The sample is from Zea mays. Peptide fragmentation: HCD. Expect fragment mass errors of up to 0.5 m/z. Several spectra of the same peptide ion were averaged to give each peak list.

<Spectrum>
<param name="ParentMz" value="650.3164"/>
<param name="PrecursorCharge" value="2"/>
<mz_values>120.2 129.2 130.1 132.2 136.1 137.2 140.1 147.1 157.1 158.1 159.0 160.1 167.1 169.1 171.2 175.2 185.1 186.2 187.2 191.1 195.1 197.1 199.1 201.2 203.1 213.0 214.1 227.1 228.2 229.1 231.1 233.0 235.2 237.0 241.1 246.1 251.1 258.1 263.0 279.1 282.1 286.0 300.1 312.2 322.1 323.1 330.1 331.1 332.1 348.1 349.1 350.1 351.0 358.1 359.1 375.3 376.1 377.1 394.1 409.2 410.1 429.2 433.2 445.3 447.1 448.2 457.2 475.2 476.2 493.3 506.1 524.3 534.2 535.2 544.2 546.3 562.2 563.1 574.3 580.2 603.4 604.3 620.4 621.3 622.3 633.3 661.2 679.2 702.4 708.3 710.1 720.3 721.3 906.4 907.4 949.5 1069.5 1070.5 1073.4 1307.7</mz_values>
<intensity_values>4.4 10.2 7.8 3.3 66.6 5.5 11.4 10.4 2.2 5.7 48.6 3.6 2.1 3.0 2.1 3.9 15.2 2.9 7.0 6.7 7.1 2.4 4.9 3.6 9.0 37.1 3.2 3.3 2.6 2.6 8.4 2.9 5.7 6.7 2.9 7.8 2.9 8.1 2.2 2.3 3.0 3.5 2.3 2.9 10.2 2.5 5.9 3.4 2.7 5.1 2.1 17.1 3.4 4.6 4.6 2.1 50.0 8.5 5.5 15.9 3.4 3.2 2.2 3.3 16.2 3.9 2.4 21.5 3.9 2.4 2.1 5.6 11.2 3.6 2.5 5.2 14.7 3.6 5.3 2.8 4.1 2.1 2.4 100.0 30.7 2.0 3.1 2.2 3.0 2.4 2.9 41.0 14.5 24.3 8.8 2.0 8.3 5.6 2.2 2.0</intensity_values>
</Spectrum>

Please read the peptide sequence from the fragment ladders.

The uncharged mass of the precursor at m/z 650.3164 (2+) is 1298.618 Da.

y ladder as read from the C-terminus, with water plus a proton (19.018) as the base:
y1 147.1: +128.1 = K/Q
y2 246.1: +99.0 = V
y3 409.2: +163.1 = Y
y4 524.3: +115.1 = D
y5 621.3: +97.0 = P
y6 720.3: +99.0 = V
y7 906.4: +186.1 = W
y8 1069.5: +163.1 = Y
Subtract the last y ion from the whole peptide (MH+): 230.1 = a gap that could be D + D, or E + T, or M + V

b ladder from the N-terminus, baseline proton = 1.007:
b2 231.1: +230.1 = a gap that could be D + D, or E + T, or M + V
b3 394.1: +163.0 = Y
b4 580.2: +186.1 = W
b5 679.2: +99.0 = V

So far the sequence reads [gap 230.1]YWVPDYV(K/Q), with masses in place of the unread parts.

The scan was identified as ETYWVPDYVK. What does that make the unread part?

230.1 = ET (calculated 230.090)
Total: 1298.618 Da calculated, 1298.618 Da from the precursor.

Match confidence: 99%
Explained peaks:
ion	m/z
y1-H2O	129.2
Imm-Y	136.1
y1	147.1
Imm-W	159.0
a2	203.1
b2-H2O	213.0
y2-NH3	229.1
b2	231.1
y2	246.1
b3-H2O	376.1
b3-H2O iso1	377.1
b3	394.1
y3	409.2
y3 iso1	410.1
y4	524.3
b4-H2O	562.2
b4-H2O iso1	563.1
b4	580.2
y5	621.3
y5 iso1	622.3
b5-H2O	661.2
b5	679.2
y6-H2O	702.4
y6	720.3
y6 iso1	721.3
y7	906.4
y7 iso1	907.4
y8	1069.5
y8 iso1	1070.5